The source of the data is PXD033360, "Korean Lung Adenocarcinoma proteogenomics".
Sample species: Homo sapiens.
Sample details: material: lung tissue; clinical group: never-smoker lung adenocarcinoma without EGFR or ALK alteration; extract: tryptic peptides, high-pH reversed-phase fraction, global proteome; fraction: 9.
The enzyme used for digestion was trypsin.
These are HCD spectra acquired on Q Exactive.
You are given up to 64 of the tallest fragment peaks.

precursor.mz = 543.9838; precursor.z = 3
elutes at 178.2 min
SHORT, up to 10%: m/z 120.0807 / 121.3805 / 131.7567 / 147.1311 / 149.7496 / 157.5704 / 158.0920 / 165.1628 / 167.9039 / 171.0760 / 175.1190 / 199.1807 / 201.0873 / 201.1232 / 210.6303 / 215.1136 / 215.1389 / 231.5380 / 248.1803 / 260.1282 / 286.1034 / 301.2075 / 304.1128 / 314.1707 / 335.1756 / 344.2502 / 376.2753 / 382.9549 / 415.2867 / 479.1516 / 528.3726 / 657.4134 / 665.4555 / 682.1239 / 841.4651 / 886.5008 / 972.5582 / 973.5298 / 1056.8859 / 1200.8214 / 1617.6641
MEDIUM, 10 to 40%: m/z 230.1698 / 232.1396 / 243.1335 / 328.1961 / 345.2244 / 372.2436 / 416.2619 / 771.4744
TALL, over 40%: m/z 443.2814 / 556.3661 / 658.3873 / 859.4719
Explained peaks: {"175.1190": "y1 +R", "232.1396": "y2 +G", "345.2244": "y3 +L", "416.2619": "y4 +A", "658.3873": "y6 +LE", "771.4744": "y7 +I", "886.5008": "y8 +D", "973.5298": "y9 +S", "301.2075": "b1 +[TMT6plex]-A", "372.2436": "b2 +A", "443.2814": "b3 +A", "556.3661": "b4 +I", "657.4134": "b5 +T", "859.4719": "b7 +SD", "972.5582": "b8 +I", "158.0920": "y1-NH3", "215.1136": "y2-NH3", "328.1961": "y3-NH3", "841.4651": "b7-H2O", "344.2502": "a2", "415.2867": "a3", "528.3726": "a4", "201.0873": "internal EA", "215.1389": "internal IT", "243.1335": "internal LE", "286.1034": "internal TSD-H2O", "304.1128": "internal TSD", "314.1707": "internal LEA", "230.1698": "tag ion"}
Sequences that fit:
1) [TMT6plex]-AAAITSDILEALGR - 0.99
Modifications: a TMT 6/10/11-plex tag on the N-terminus; Bond coverage: 12 of 13; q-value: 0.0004; Protein's organism: Homo sapiens; Precursor neutral mass: 1628.930 Da; Residues the ladder does not order: L9-E10